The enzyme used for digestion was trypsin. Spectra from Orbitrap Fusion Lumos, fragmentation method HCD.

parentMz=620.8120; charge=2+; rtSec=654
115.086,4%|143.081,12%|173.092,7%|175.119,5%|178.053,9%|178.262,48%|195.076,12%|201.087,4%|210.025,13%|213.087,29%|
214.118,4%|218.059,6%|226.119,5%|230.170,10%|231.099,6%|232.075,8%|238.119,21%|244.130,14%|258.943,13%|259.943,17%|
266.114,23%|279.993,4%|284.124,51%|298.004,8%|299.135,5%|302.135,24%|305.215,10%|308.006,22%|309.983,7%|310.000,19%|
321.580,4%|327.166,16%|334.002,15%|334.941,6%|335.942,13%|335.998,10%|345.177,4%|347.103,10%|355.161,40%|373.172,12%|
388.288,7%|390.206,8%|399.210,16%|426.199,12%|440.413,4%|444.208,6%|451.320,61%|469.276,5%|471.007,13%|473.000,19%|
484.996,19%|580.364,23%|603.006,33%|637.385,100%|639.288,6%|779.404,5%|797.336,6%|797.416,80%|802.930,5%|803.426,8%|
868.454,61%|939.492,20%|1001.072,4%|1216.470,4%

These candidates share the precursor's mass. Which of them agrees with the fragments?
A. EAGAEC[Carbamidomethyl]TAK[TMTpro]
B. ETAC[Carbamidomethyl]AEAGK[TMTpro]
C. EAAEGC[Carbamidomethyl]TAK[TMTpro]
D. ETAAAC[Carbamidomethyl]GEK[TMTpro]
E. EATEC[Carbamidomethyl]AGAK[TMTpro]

Answer D: ETAAAC[Carbamidomethyl]GEK[TMTpro]. Matched b and y ions per candidate: 2 for A, 4 for B, 2 for C, 11 for D and 4 for E.

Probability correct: 99%
Annotated peaks: y3 at 637.385; y4 at 797.416; y1 at 451.320; y5 at 868.454; b3-H2O at 284.124; b4-H2O at 355.161; b2-H2O at 213.087; b3 at 302.135; y2 at 580.364; y6 at 939.492; y4++ at 399.210; internal TAA at 244.130; internal AA at 143.081; b5-H2O at 426.199; b4 at 373.172; tag ion at 305.215; internal C[Carbamidomethyl]GE at 347.103; internal AC[Carbamidomethyl] at 232.075; y4-H2O++ at 390.206; internal TA at 173.092; b2 at 231.099; b5 at 444.208; internal C[Carbamidomethyl]G at 218.059; y4-H2O at 779.404; internal TAA-H2O at 226.119; internal AAA at 214.118; internal AA-CO at 115.086; a4 at 345.177